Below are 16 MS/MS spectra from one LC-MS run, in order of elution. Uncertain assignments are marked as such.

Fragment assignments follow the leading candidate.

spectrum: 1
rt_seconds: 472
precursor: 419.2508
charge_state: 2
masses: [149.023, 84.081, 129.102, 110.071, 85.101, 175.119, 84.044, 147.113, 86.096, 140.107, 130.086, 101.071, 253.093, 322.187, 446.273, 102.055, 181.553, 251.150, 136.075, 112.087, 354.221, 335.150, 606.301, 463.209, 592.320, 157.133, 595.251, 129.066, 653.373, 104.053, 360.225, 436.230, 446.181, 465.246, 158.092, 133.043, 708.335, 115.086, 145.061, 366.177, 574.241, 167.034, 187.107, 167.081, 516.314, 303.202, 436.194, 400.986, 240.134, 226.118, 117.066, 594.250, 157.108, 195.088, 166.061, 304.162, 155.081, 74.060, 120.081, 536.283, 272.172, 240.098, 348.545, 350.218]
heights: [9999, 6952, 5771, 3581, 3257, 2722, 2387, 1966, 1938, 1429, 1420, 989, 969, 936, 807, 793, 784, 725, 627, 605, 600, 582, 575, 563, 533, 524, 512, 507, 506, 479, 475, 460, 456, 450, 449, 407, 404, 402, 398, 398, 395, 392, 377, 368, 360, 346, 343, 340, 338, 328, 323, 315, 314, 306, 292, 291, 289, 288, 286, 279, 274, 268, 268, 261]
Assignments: 84.081 immonium K-NH3, 110.071 immonium H, 129.102 y1-H2O+, 130.086 y1-NH3+, 147.113 y1+, 157.133 a1+, 303.202 y3+, 322.187 b2+, 436.230 b3+, 516.314 y5+, 592.320 b5+, 653.373 y6+
Peptide call: K(+56.03)HNVGVK
Posterior probability: 0.75

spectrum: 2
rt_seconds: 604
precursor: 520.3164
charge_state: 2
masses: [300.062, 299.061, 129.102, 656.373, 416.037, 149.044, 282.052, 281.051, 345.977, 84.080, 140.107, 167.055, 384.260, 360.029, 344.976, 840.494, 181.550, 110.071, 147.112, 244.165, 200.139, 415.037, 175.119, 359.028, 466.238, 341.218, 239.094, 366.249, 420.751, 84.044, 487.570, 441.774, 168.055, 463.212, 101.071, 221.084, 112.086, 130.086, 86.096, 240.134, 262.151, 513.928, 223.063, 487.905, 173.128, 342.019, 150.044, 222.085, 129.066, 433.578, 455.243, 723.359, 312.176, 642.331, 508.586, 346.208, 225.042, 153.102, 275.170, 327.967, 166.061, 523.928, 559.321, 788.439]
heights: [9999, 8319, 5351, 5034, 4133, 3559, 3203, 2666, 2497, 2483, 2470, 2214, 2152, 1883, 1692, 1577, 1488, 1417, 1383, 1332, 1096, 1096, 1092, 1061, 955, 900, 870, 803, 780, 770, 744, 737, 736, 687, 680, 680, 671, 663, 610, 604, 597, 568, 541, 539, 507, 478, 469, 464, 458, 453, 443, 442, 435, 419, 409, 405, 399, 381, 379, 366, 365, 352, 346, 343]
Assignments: 84.080 immonium K-NH3, 129.102 y1-H2O+, 130.086 y1-NH3+, 147.112 y1+, 200.139 b2+, 275.170 y3+, 346.208 y4+, 366.249 b3-H2O+, 384.260 b3+, 420.751 y9++, 559.321 y7+, 656.373 y8+, 840.494 y9+
Peptide call: AKK(+56.03)PAAAAGAK
Posterior probability: 0.90
Matched intensity: 24% | Bonds covered: 6 of 10

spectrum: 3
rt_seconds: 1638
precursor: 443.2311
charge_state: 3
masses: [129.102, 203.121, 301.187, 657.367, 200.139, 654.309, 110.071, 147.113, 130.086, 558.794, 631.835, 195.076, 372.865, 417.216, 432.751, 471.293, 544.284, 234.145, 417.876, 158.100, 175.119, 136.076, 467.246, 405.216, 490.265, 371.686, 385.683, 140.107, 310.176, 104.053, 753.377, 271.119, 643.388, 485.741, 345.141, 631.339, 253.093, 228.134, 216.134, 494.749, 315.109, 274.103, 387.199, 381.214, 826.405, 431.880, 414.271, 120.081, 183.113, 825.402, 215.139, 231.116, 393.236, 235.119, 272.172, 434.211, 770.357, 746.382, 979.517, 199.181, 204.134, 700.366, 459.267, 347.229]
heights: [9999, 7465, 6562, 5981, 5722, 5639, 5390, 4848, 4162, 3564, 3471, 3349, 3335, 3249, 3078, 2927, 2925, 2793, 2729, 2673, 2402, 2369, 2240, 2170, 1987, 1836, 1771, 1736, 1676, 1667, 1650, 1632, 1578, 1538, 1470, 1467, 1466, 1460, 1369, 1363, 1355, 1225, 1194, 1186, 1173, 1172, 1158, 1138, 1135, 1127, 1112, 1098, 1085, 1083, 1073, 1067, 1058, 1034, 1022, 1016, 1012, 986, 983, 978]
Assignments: 110.071 immonium H, 120.081 immonium F, 129.102 y1-H2O+, 130.086 y1-NH3+, 147.113 y1+, 195.076 b2-NH3+, 215.139 y4-NH3++, 216.134 y2-H2O+, 234.145 y2+, 347.229 y3+, 372.865 y9+++, 405.216 y10+++, 432.751 y7++, 490.265 y8++, 558.794 y9++, 979.517 y8+
Peptide call: NPHN(+0.98)DRFVLSK
Posterior probability: 0.98
Matched intensity: 33% | Bonds covered: 7 of 10

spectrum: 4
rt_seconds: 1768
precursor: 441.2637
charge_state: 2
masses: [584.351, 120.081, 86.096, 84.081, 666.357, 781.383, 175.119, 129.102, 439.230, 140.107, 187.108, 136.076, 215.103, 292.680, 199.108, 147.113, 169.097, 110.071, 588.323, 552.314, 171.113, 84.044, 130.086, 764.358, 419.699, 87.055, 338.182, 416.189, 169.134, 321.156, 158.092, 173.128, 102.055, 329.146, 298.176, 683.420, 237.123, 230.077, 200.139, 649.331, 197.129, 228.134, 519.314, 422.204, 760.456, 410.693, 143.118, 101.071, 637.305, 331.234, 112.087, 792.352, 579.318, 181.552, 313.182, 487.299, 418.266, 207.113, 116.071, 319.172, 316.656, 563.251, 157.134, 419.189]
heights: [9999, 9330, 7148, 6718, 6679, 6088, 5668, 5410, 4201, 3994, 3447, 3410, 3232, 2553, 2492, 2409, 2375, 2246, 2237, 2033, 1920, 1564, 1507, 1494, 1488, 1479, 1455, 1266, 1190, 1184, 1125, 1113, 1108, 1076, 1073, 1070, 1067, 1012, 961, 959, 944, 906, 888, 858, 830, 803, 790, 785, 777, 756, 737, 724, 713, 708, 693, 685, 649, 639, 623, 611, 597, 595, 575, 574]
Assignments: 112.087 immonium R-NH3, 158.092 y1-NH3+, 171.113 a2+, 175.119 y1+, 199.108 b2+, 292.680 y5++, 298.176 b3+, 487.299 y4+, 584.351 y5+, 683.420 y6+
Peptide call: TPVPGK(+56.03)AR
Posterior probability: 0.65
Could also be: PTVPPSKR 0.20

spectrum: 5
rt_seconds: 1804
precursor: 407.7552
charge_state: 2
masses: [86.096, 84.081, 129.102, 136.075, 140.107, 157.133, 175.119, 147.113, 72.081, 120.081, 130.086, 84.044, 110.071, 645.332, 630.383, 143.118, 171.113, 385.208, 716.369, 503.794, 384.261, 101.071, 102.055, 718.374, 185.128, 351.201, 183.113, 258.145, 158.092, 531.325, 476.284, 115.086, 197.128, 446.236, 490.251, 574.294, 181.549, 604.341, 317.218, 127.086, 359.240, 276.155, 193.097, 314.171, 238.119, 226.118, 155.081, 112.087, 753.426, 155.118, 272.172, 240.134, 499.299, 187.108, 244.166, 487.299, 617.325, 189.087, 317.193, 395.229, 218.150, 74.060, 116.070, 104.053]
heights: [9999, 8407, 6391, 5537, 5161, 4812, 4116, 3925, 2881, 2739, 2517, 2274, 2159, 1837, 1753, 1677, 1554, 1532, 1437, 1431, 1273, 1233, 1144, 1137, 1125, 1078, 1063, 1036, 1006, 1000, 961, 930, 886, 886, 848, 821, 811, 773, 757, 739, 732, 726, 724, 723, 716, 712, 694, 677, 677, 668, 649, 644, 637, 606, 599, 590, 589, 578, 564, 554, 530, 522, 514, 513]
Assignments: 72.081 immonium V, 84.044 immonium E-H2O, 84.081 immonium K-NH3, 86.096 immonium L/I, 102.055 immonium E, 129.102 y1-H2O+, 130.086 y1-NH3+, 147.113 y1+, 157.133 a2+, 185.128 b2+, 218.150 y2+, 314.171 b3+, 317.218 y3+, 385.208 b4+, 630.383 y6+
Peptide call: ALEALVAK
Posterior probability: 0.70

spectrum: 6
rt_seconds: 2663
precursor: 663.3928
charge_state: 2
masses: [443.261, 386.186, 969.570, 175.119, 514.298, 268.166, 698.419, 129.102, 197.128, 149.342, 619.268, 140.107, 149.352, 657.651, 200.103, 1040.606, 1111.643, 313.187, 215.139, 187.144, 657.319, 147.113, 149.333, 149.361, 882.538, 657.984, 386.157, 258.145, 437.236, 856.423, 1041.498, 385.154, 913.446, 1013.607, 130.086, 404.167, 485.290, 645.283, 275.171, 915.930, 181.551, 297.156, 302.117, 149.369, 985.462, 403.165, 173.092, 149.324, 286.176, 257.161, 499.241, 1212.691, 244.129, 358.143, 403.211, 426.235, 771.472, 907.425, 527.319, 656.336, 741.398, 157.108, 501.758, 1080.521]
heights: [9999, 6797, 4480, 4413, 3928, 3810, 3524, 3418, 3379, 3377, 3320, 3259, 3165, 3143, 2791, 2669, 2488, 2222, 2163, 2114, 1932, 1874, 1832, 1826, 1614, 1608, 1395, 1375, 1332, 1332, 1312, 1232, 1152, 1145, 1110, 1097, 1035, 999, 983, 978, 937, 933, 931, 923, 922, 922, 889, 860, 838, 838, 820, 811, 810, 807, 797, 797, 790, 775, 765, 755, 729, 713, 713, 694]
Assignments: 129.102 y1-H2O+, 130.086 y1-NH3+, 147.113 y1+, 173.092 TA internal, 187.144 a2+, 197.128 b2-H2O+, 200.103 AQ internal, 215.139 b2+, 244.129 TAA internal, 257.161 y2-H2O+, 258.145 y2-NH3+, 268.166 b3-H2O+, 275.171 y2+, 286.176 b3+, 297.156 PAQ internal, 426.235 b5-H2O+, 443.261 y4+, 485.290 y8++, 514.298 y5+, 527.319 ASK(+56.03)K(+56.03) internal, 698.419 y6+, 882.538 y7+, 969.570 y8+, 1040.606 y9+, 1111.643 y10+, 1212.691 y11+
Peptide call: ITAASK(+56.03)K(+56.03)APAQK
Posterior probability: 0.90
Matched intensity: 49% | Bonds covered: 10 of 11

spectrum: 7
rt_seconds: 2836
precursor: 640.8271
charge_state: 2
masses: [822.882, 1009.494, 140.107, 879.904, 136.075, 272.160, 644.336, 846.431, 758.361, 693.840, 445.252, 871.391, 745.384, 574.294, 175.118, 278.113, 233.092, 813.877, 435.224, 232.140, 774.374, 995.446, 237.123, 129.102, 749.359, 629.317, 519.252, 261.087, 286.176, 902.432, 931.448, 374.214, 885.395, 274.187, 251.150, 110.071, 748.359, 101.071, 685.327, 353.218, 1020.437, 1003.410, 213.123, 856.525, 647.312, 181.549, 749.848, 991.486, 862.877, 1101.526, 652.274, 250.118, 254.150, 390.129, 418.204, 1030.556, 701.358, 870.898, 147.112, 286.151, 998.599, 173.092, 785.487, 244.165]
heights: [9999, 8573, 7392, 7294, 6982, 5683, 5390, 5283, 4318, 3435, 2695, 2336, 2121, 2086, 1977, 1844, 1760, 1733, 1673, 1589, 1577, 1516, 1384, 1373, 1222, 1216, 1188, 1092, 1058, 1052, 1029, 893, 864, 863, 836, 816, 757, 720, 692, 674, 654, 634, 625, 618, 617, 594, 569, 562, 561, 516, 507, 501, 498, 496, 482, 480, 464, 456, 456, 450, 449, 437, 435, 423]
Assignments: 136.075 immonium Y, 175.118 y1+, 244.165 a2+, 254.150 b2-H2O+, 272.160 b2+, 274.187 y2+, 435.224 b3+, 644.336 y6+, 745.384 y7+, 846.431 y8+, 991.486 y9-H2O+, 1009.494 y9+
Peptide call: SK(+56.03)YTTPSGEVR
Posterior probability: 0.90
Matched intensity: 34% | Bonds covered: 6 of 10

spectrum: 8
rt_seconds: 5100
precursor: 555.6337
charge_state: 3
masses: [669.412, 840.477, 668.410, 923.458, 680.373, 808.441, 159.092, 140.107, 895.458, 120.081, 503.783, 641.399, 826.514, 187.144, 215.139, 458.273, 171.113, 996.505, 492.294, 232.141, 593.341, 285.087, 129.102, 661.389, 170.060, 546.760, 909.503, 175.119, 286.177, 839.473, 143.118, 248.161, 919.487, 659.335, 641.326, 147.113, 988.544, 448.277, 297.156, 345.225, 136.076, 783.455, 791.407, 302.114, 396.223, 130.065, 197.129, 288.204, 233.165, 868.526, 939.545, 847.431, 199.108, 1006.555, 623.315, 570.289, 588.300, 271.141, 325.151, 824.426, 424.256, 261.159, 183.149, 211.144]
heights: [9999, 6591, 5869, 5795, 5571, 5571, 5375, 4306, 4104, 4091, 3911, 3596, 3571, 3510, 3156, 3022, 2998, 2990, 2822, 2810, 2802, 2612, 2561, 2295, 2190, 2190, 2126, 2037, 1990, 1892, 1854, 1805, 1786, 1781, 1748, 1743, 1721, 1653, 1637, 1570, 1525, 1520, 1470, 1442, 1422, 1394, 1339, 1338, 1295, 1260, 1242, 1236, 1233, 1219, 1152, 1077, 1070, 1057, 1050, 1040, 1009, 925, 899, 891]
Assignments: 120.081 immonium F, 129.102 y1-H2O+, 147.113 y1+, 248.161 y2+, 286.177 b2+, 396.223 y7-NH3++, 448.277 y4+, 503.783 y9++, 570.289 b6-H2O+, 588.300 b6+, 641.326 b7-H2O+, 659.335 b7+, 661.389 y6+, 909.503 y8+, 988.544 y9-H2O+, 1006.555 y9+
Peptide call: TK(+56.03)STGGAPTFNVTVTK
Posterior probability: 0.90
Matched intensity: 20% | Bonds covered: 8 of 15

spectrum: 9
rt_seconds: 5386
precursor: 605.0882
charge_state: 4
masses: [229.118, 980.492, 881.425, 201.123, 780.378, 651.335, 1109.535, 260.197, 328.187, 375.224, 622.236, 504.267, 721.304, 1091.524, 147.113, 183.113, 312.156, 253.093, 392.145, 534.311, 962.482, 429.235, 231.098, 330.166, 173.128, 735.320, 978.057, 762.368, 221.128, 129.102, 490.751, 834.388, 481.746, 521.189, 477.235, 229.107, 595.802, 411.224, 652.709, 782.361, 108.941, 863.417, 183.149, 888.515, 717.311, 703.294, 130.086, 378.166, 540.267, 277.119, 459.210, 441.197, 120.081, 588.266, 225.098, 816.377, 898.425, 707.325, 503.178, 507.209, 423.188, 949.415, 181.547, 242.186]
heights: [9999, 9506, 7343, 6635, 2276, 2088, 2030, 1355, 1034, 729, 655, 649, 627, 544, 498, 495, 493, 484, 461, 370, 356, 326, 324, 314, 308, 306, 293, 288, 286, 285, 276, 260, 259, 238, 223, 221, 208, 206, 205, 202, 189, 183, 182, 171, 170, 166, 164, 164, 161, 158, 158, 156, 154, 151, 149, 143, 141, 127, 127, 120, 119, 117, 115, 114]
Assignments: 129.102 y1-H2O+, 130.086 y1-NH3+, 147.113 y1+, 225.098 a2+, 242.186 y2-H2O+, 253.093 b2+, 260.197 y2+, 888.515 y8+, 978.057 y17++
Peptide call: DHPLPEVAHVK(+56.03)HLSASQK(+56.03)ALK
Posterior probability: 0.30

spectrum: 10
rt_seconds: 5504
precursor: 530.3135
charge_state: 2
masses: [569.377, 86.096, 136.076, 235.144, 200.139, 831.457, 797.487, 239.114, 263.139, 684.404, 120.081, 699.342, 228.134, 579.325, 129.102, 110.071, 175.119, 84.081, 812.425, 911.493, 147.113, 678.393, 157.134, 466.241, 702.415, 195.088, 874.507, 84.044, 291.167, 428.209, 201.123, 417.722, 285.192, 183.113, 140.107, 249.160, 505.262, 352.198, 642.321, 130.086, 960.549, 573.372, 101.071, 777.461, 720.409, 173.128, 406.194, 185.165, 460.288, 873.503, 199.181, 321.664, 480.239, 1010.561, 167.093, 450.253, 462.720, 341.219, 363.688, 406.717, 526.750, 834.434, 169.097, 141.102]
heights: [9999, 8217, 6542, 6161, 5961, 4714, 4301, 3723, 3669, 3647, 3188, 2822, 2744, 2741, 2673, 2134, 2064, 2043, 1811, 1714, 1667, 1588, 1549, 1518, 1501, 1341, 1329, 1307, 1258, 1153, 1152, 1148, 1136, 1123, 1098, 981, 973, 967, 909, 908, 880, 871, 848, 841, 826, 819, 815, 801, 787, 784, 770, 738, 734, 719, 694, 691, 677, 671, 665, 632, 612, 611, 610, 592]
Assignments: 86.096 immonium L/I, 136.076 immonium Y, 175.119 y1+, 235.144 a2+, 263.139 b2+, 285.192 y4++, 569.377 y4+, 684.404 y5+, 797.487 y6+, 960.549 y7+
Peptide call: VYIDPLK(+56.03)R
Posterior probability: 0.90
Matched intensity: 38% | Bonds covered: 5 of 7

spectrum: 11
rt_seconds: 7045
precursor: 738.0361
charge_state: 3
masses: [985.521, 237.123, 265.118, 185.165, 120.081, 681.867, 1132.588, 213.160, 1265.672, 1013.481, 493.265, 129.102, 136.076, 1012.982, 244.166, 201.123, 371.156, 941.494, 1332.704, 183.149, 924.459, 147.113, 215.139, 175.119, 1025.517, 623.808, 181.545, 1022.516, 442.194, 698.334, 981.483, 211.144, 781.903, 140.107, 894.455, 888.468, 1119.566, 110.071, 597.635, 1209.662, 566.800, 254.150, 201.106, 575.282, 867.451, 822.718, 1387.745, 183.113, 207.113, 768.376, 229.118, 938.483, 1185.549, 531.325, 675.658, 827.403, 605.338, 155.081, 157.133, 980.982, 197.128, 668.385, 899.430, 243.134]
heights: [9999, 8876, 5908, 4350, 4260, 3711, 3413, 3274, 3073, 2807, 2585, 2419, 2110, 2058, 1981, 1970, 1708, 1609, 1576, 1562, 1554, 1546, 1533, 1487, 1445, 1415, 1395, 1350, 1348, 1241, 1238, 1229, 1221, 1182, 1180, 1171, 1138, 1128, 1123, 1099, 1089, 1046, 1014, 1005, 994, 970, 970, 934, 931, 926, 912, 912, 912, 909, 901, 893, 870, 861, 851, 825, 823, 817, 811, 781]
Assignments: 110.071 immonium H, 120.081 immonium F, 136.076 immonium Y, 155.081 GP internal, 175.119 y1+, 183.113 SL-H2O internal, 201.123 SL internal, 237.123 a2+, 254.150 VGP internal, 265.118 b2+, 493.265 y8++, 531.325 y4+, 566.800 y9++, 668.385 y5+, 781.903 y13++, 888.468 y7+, 924.459 y16++, 985.521 y8+, 1132.588 y9+, 1332.704 y11+
Peptide call: TYVGPMTESLFPGYHTK(+56.03)AR at M+1
Posterior probability: 0.90
Matched intensity: 45% | Bonds covered: 10 of 18

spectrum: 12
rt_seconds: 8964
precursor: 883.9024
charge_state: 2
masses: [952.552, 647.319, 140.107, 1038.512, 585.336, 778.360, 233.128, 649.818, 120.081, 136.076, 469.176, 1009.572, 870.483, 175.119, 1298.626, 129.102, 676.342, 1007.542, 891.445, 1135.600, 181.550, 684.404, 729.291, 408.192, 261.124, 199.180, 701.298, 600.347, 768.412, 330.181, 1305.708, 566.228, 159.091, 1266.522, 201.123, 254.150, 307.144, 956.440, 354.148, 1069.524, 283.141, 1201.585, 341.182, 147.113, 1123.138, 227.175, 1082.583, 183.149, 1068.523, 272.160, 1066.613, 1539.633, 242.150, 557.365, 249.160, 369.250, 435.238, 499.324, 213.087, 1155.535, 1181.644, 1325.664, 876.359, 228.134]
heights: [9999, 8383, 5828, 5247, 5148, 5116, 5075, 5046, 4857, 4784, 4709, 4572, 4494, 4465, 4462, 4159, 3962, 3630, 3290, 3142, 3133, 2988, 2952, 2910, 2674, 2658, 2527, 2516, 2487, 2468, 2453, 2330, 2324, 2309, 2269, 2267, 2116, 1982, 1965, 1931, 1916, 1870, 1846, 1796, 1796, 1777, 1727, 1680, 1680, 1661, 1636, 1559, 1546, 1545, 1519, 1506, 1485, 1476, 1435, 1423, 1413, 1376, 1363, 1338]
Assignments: 120.081 immonium F, 129.102 y1-H2O+, 136.076 immonium Y, 147.113 y1+, 307.144 y2+, 341.182 PDK internal, 354.148 b3+, 408.192 PYF internal, 435.238 y3+, 469.176 b4+, 566.228 b5+, 647.319 y5+, 649.818 y10++, 701.298 a6+, 729.291 b6+, 778.360 y6+, 876.359 b7+, 891.445 y7+, 1038.512 y8+, 1201.585 y9+, 1298.626 y10+
Peptide call: C(+39.99)PLDPYFIMPDKC(+57.02)K
Posterior probability: 0.70

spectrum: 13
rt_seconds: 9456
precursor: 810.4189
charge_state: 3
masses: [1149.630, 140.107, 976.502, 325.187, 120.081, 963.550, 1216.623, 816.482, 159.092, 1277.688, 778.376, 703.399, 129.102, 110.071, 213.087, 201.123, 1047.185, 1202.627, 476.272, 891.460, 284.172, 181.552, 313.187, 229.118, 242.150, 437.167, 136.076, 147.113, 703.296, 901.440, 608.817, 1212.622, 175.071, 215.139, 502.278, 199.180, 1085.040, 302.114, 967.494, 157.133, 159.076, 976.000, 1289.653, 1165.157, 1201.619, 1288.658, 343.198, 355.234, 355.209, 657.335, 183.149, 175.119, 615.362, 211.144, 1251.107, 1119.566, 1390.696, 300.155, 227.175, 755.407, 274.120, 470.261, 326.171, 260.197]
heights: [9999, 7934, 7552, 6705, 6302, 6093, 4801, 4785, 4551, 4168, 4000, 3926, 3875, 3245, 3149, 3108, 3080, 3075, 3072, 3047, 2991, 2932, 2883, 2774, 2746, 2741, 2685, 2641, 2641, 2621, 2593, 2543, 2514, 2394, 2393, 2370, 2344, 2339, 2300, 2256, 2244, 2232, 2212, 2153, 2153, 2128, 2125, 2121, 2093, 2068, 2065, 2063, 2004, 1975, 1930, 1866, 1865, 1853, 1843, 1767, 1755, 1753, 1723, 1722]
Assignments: 129.102 y1-H2O+, 147.113 y1+, 157.133 a1+, 159.092 immonium W, 242.150 b2+, 355.234 b3+, 470.261 b4+, 608.817 y10++, 755.407 b6+, 778.376 y6+, 891.460 y7+, 1085.040 y18-H2O++, 1119.566 y9+, 1212.622 b10+, 1216.623 y10+
Peptide call: K(+56.03)GLDWVKEEAPDILC(+57.02)LQETK at M+1
Posterior probability: 0.40

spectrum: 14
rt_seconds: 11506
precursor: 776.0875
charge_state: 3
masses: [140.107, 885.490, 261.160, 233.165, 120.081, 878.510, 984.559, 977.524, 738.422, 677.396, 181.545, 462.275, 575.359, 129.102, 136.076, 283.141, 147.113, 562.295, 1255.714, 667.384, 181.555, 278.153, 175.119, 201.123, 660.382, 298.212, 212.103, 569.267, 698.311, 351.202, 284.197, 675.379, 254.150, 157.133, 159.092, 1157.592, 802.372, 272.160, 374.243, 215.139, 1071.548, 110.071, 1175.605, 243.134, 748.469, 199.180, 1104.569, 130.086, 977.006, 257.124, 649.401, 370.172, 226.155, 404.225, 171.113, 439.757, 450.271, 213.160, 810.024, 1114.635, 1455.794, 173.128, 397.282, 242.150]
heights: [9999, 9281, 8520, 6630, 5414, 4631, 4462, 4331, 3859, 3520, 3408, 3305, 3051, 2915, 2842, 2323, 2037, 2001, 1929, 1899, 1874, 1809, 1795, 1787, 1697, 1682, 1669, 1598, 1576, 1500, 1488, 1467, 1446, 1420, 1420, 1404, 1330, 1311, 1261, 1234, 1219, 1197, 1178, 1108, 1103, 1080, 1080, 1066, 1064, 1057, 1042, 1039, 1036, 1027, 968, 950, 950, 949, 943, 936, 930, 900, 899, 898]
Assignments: 120.081 immonium F, 129.102 y1-H2O+, 130.086 y1-NH3+, 136.076 immonium Y, 147.113 y1+, 212.103 PN internal, 233.165 a2+, 254.150 SK(+56.03)-H2O internal, 261.160 b2+, 272.160 SK(+56.03) internal, 278.153 y2+, 283.141 PNA internal, 284.197 K(+56.03)V internal, 298.212 LK(+56.03) internal, 370.172 PNAS internal, 374.243 b3+, 462.275 y3+, 569.267 PNASQA internal, 575.359 y4+, 738.422 y5+, 885.490 y6+, 977.006 y16++, 984.559 y7+, 1071.548 b10+, 1255.714 y9+, 1455.794 y11+
Peptide call: FLIPNASQAESK(+56.03)VFYLK(+56.03)MK
Posterior probability: 0.90
Matched intensity: 52% | Bonds covered: 11 of 18

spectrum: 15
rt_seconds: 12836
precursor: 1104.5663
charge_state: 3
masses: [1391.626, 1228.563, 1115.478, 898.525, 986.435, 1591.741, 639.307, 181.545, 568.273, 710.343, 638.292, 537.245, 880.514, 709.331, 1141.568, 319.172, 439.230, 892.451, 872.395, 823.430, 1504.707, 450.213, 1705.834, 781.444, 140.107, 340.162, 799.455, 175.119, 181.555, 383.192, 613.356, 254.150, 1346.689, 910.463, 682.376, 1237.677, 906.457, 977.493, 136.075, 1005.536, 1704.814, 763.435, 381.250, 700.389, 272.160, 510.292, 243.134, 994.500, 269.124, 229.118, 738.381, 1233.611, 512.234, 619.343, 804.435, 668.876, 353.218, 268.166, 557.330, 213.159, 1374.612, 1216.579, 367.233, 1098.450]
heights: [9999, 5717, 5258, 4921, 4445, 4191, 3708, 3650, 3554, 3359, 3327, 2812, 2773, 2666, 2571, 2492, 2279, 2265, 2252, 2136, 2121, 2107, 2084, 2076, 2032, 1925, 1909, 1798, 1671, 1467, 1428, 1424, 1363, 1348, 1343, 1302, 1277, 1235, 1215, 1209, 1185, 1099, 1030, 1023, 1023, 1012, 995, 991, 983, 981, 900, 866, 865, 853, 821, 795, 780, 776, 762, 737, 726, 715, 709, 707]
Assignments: 136.075 immonium Y, 175.119 y1+, 213.159 b2+, 229.118 VE internal, 243.134 LE internal, 254.150 VPG internal, 269.124 y5++, 272.160 SK(+56.03) internal, 319.172 y3+, 340.162 PGGGA internal, 353.218 VVPG internal, 439.230 PGGGAV internal, 450.213 y4+, 537.245 y5+, 613.356 b5+, 619.343 b13++, 638.292 y6+, 668.876 b14++, 682.376 b6-H2O+, 700.389 b6+, 709.331 y7+, 781.444 b7-H2O+, 799.455 b7+, 804.435 b17++, 872.395 y8+, 880.514 b8-H2O+, 898.525 b8+, 986.435 y9+, 1098.450 y10-NH3+, 1115.478 y10+, 1228.563 y11+, 1237.677 b13+, 1391.626 y12+, 1504.707 y13+, 1591.741 y14+, 1704.814 y15+
Peptide call: VLESK(+56.03)SVVPGGGAVEAALSIYLENYATSMGSR
Posterior probability: 0.90
Matched intensity: 65% | Bonds covered: 21 of 31

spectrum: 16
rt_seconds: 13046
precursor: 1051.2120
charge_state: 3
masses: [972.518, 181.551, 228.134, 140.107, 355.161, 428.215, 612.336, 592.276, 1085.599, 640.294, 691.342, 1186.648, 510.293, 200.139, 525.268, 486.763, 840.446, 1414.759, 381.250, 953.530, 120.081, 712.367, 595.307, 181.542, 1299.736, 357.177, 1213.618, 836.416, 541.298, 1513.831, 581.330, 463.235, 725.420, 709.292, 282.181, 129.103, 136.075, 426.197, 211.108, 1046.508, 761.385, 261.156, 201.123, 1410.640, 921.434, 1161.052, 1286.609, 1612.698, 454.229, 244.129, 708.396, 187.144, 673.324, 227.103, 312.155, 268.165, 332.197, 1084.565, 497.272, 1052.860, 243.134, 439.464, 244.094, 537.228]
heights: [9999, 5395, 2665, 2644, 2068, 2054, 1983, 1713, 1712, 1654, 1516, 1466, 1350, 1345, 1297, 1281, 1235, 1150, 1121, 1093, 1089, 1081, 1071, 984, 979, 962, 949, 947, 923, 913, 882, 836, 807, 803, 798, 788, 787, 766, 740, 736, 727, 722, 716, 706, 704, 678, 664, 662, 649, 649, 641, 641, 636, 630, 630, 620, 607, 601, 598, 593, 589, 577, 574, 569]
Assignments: 129.103 y1-H2O+, 200.139 a2+, 211.108 b2-NH3+, 227.103 EP internal, 228.134 b2+, 243.134 LE internal, 244.129 y2-NH3+, 261.156 y2+, 282.181 PK(+56.03) internal, 355.161 PEQ internal, 357.177 b3+, 381.250 PK(+56.03)V internal, 426.197 PEQA internal, 428.215 b4+, 463.235 y4+, 486.763 y8++, 510.293 PK(+56.03)VE internal, 525.268 PEQAV internal, 541.298 b5+, 581.330 PK(+56.03)VEA internal, 592.276 y5+, 595.307 b6-NH3+, 612.336 b6+, 640.294 PEQAVD internal, 691.342 y6+, 708.396 b7-NH3+, 712.367 PK(+56.03)VEAM internal, 725.420 b7+, 840.446 b8+, 953.530 b9+, 972.518 y8+, 1084.565 b10+, 1085.599 y9+, 1186.648 y10+, 1213.618 b11+, 1299.736 y11+, 1414.759 y12+, 1513.831 y13+
Peptide call: NLEALALDLMEPEQAVDLTLPK(+56.03)VEAMNK
Posterior probability: 0.90
Matched intensity: 68% | Bonds covered: 20 of 27

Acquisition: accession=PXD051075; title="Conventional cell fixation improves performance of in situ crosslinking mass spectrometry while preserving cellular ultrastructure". Species listed for the study: Escherichia coli and Homo sapiens. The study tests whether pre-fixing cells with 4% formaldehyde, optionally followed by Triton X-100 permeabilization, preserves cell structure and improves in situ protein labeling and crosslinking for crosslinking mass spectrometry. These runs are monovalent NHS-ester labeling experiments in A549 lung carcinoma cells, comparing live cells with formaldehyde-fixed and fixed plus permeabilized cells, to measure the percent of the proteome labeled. The sample: strain: A549; material: cells; treatment: no fixation; dose: 1 mM labeling reagent; time: 30 min labeling; medium: Ham's F-12K with 10% FBS. Digested with trypsin. How were the spectra acquired? On Orbitrap Eclipse, using HCD.